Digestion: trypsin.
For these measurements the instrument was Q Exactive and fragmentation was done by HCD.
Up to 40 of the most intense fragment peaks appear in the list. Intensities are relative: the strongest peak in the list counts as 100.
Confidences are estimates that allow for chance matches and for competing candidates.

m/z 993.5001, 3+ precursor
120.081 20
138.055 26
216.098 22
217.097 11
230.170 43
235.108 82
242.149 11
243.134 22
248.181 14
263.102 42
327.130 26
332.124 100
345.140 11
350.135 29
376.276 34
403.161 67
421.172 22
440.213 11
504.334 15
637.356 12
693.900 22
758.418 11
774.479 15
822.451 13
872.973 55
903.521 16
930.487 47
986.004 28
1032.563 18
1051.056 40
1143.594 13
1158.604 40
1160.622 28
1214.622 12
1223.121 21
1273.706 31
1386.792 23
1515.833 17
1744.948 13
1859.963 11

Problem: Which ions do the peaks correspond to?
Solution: 376.28: y1 +K(tmt), 504.33: y2 +Q, 774.48: y4 +NR, 903.52: y5 +E, 1032.56: y6 +E, 1160.62: y7 +Q, 1273.71: y8 +L, 637.36: y8++, 1386.79: y9 +L, 693.90: y9++, 1515.83: y10 +E, 758.42: y10++, 822.45: y11++ +Q, 1744.95: y12 +T, 872.97: y12++, 1859.96: y13 +D, 930.49: y13++, 1051.06: y15++ +LQ, 1158.60: y17++ +SQ, 1223.12: y18++ +E, 263.10: b2 +DF, 350.14: b3 +S, 421.17: b4 +A, 1143.59: y7-NH3, 986.00: y14-NH3++, 1214.62: y18-NH3++, 332.12: b3-H2O, 403.16: b4-H2O, 235.11: a2, 216.10: int SQ, 242.15: int QL, 243.13: int LE, 327.13: int ESQ-H2O, 345.14: int ESQ, 120.08: immonium F, 230.17: whole tag

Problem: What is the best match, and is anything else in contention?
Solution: DFSALESQLQDTQELLQEENRQK(tmt) (high, 99%)

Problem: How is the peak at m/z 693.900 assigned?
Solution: What appears at m/z 693.900 is y9++, namely the last 9 residues (LLQEENRQK), charge 2+.

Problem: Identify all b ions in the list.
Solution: b2, b3 and b4.

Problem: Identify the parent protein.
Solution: Myosin-9 (MYH9, P35579), residues 1302 to 1324.

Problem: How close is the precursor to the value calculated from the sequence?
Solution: Taking 993.5017 as the calculated m/z, the error equals -1.6 ppm.